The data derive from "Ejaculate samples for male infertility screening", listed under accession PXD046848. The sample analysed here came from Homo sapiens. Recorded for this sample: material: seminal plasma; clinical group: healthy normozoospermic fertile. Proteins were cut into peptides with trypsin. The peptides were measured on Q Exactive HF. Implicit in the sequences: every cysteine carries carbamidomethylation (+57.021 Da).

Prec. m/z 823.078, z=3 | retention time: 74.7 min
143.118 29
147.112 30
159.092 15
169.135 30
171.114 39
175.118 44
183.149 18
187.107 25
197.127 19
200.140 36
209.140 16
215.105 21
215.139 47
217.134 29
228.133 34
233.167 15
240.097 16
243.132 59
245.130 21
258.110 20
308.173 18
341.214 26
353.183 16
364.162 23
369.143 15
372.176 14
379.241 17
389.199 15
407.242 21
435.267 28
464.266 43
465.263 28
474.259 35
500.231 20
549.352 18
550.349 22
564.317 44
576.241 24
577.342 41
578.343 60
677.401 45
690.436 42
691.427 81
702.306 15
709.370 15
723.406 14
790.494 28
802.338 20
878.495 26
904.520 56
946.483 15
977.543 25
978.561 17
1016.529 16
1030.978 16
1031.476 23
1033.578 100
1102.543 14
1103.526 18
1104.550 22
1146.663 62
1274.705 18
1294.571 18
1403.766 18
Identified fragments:
mz,ion
147.112,y1 +K
364.162,y3 +GC
240.097,y4 2+ +D
576.241,y5 +P
1030.978,y19 2+
171.114,b2 +AV
407.242,b4 +VH
464.266,b5 +G
577.342,b6 +I
690.436,b7 +L
878.495,b9 +MG
977.543,b10 +V
946.483,b18 2+
578.343,b12-H2O 2+
143.118,a2
379.241,a4
1031.476,y19 2+ 13C
Candidate peptides:
* AVVHGILMGVPVPFPIPEPDGCK with a calcium ion in place of two protons (+37.947 Da); the site is not settled: fairly high
Taxon: Homo sapiens; Neutral mass: 2466.212 Da